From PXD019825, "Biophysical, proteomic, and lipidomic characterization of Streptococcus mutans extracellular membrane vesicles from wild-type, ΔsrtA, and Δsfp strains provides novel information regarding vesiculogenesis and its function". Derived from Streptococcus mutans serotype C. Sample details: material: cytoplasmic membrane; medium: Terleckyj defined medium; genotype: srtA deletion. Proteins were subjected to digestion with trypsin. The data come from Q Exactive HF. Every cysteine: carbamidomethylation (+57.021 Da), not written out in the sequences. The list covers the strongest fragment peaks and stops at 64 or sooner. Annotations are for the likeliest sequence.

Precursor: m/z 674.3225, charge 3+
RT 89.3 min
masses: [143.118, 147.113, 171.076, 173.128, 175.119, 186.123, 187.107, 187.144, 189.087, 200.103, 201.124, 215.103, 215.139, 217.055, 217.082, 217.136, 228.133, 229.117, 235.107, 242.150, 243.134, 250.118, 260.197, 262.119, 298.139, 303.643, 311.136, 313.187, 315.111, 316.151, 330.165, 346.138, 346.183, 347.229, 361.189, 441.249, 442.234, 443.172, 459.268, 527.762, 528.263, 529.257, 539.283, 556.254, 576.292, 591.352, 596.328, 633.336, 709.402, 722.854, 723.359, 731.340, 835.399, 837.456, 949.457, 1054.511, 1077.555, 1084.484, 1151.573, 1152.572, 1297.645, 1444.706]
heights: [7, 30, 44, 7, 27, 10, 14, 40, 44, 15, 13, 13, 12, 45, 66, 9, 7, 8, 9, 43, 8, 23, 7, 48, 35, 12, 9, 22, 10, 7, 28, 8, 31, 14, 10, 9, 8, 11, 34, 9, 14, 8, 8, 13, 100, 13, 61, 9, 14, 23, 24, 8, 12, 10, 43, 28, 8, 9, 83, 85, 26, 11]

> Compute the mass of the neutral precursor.
The neutral mass is 2019.946 Da, from (m/z − 1.00728) × 3.

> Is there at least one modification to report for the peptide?
No modifications to list.

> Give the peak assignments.
- y1, 147.11
- a2, 189.09
- b2, 217.08
- y2, 260.20
- b3-18, 346.14
- y3, 347.23
- FNV internal, 361.19
- y9^2+, 539.28
- y5, 591.35
- y12^2+, 722.85
- y12^2+ M+1, 723.36
- y8, 949.46
- y9, 1077.56
- y11, 1297.65
- y12, 1444.71

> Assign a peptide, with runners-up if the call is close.
TDFNVFGYKNEDMLSIK 90%